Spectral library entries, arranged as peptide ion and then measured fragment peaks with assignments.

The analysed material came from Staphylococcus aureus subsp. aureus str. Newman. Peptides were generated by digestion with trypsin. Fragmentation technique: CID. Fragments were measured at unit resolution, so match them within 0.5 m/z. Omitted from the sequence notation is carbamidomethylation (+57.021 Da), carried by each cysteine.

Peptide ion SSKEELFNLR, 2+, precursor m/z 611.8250
216.13 / 1.9;
240.13 / 4.1;
250.07 / 2.0;
285.09 / 4.1 (b(3)-H2O);
288.22 / 3.8 (y(2));
303.28 / 3.7 (b(3));
378.18 / 2.2;
385.25 / 3.0 (y(3)-NH3);
396.31 / 4.3 (y(6)++);
402.27 / 14.6 (y(3));
414.21 / 12.0 (b(4)-H2O);
415.27 / 2.0;
432.27 / 18.8 (b(4));
433.25 / 1.8 (b(4) iso1);
500.32 / 2.7;
507.24 / 3.1;
516.13 / 12.1;
524.93 / 92.3 (y(8)++ or b(9)++);
543.33 / 6.1 (b(5)-H2O);
549.30 / 48.5 (y(4));
550.40 / 9.1 (y(4) iso1);
559.64 / 2.5;
561.27 / 13.7 (b(5));
564.44 / 1.9;
568.51 / 20.9 (y(9)++);
576.50 / 5.0;
580.32 / 1.9;
585.50 / 9.5;
587.91 / 6.6;
594.03 / 20.6;
594.88 / 3.6;
597.00 / 3.6;
602.94 / 52.4 (p-H2O++);
603.86 / 3.0;
646.50 / 2.7;
647.38 / 3.2;
656.57 / 5.2;
662.42 / 43.8 (y(5));
663.44 / 6.7 (y(5) iso1);
674.31 / 17.5 (b(6));
675.43 / 2.9 (b(6) iso1);
736.66 / 1.9;
761.40 / 1.9;
773.56 / 2.9 (y(6)-H2O);
778.32 / 7.8;
779.05 / 3.8;
787.21 / 2.5;
791.47 / 78.9 (y(6));
792.51 / 19.8 (y(6) iso1);
803.48 / 1.6;
821.44 / 8.0 (b(7));
822.43 / 2.7 (b(7) iso1);
878.38 / 1.7;
902.52 / 6.7 (y(7)-H2O);
918.51 / 1.9;
920.53 / 100.0 (y(7));
921.51 / 23.2 (y(7) iso1);
935.57 / 2.0;
977.61 / 2.0;
989.80 / 1.6;
1007.64 / 6.0;
1031.55 / 1.9;
1048.57 / 12.2 (y(8) or b(9));
1049.60 / 1.9
Match confidence: near certain, 99%

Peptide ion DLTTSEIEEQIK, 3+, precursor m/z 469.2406
147.07 / 5.8 (y(1));
201.17 / 13.6 (a(2));
228.21 / 7.3;
229.12 / 11.3 (b(2));
256.19 / 6.8;
314.68 / 13.3;
323.57 / 16.3;
327.13 / 8.5;
348.75 / 6.5;
355.23 / 7.2;
356.27 / 6.1;
357.61 / 11.4;
363.01 / 6.8;
366.80 / 6.7;
369.27 / 6.7;
370.34 / 9.8 (y(3)-H2O);
380.36 / 48.4 (y(6)++);
385.35 / 9.3;
388.36 / 7.8 (y(3));
396.09 / 5.9;
398.20 / 9.5;
413.33 / 9.4 (b(4)-H2O);
433.96 / 6.8;
436.20 / 9.9;
438.90 / 17.7;
440.26 / 10.3;
441.39 / 11.9;
445.34 / 19.4;
447.24 / 13.0;
451.25 / 41.6;
452.22 / 20.3;
457.31 / 36.3;
459.67 / 15.4;
460.52 / 38.7;
498.33 / 12.2;
499.34 / 8.7;
500.44 / 8.6;
509.73 / 8.1 (b(9)++);
517.36 / 48.1 (y(4));
518.37 / 7.8;
529.64 / 6.0;
538.73 / 13.7 (y(9)++);
544.33 / 14.6;
571.65 / 6.4;
573.75 / 8.7 (b(10)++);
580.58 / 9.2;
581.99 / 10.5;
587.86 / 6.6;
589.43 / 100.0 (y(10)++);
590.49 / 7.7;
596.23 / 12.6;
611.51 / 33.7;
612.50 / 11.2;
628.39 / 10.6 (y(5)-H2O);
629.33 / 31.2;
630.50 / 14.6;
646.47 / 97.0 (y(5));
647.37 / 67.6;
648.29 / 7.2;
682.50 / 31.5;
683.60 / 6.5;
742.47 / 12.6 (b(7)-H2O or y(6)-NH3);
759.55 / 9.2 (y(6));
760.48 / 13.5 (b(7))
Match confidence: near certain, 99%